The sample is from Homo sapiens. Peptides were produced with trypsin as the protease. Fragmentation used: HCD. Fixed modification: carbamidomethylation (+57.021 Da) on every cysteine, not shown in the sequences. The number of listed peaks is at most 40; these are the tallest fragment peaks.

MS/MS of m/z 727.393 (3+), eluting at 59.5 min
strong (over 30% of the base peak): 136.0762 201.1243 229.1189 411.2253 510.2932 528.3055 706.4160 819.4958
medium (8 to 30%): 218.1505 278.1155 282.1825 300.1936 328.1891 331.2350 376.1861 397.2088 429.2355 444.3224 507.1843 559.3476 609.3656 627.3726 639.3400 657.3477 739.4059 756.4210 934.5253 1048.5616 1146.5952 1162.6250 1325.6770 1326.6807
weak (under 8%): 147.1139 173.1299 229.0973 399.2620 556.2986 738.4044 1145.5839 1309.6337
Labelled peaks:
ion	m/z
y1 +K	147.1139
y2 +A	218.1505
y3 +L	331.2350
y4 +L	444.3224
y5 +D	559.3476
y6 +F	706.4160
y7 +I	819.4958
y8 +D	934.5253
y9 +N	1048.5616
y10 +N	1162.6250
y11 +Y	1325.6770
b2 +VE	229.1189
b3 +V	328.1891
b5 +SI	528.3055
b6 +V	627.3726
b7 +E	756.4210
y10-NH3	1145.5839
b4-H2O	397.2088
b5-H2O	510.2932
b6-H2O	609.3656
b7-H2O	738.4044
a2	201.1243
a3	300.1936
int(YN)	278.1155
int(DIF)	376.1861
int(VSIV)	399.2620
int(EVSI)	429.2355
int(YNND)	507.1843
Y immonium	136.0762
y11 isotope	1326.6807
Assignment: VEVSIVEVYNNDIFDLLAK
Certainty: 99%
Alternative assignments: nothing close
Modified residues: none; Molecular formula: C100H158N22O32; Cleavages seen: 16 of 18; Protein: Kinesin-like protein KIF25 (KIF25, Q9UIL4); Position in protein: 118-136; Organism: Homo sapiens; Precursor neutral mass: 2179.157 Da; Order not shown by the fragments: V1-E2, S4-I5